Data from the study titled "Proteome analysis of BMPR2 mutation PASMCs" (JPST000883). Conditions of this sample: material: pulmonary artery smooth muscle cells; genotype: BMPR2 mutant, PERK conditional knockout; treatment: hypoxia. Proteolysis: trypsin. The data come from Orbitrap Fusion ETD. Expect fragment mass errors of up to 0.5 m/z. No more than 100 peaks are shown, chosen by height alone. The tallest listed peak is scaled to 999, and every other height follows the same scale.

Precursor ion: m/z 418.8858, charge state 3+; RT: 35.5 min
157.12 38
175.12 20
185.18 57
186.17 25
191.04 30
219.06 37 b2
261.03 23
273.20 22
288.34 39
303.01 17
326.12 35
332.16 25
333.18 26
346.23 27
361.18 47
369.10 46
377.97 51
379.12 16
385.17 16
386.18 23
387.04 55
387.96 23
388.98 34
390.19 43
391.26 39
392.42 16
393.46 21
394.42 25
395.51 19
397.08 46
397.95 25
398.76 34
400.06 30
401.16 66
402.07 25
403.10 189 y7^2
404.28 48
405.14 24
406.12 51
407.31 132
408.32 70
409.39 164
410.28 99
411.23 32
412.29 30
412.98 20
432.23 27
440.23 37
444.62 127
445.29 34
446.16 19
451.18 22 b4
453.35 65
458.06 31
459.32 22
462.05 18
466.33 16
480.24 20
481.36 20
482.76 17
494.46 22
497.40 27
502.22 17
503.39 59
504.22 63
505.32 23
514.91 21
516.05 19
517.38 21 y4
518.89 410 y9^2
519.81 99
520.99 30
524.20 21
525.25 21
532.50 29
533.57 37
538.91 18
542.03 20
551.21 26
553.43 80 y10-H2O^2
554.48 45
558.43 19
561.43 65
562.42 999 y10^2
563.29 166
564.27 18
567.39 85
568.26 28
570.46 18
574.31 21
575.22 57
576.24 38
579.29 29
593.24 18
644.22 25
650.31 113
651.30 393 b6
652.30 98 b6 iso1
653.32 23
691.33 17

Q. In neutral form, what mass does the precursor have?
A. In daltons, 1253.636, from (m/z − 1.00728) × 3.

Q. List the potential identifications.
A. {"MSMTLSSLKEK": "very high"}

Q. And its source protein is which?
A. Cytosolic phospholipase A2 (Pla2g4a, P47713), residues 308 to 318.

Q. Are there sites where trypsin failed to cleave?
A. Missed cleavage count: 1; located after K9.

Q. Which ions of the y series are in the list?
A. y4, y7, y9 and y10.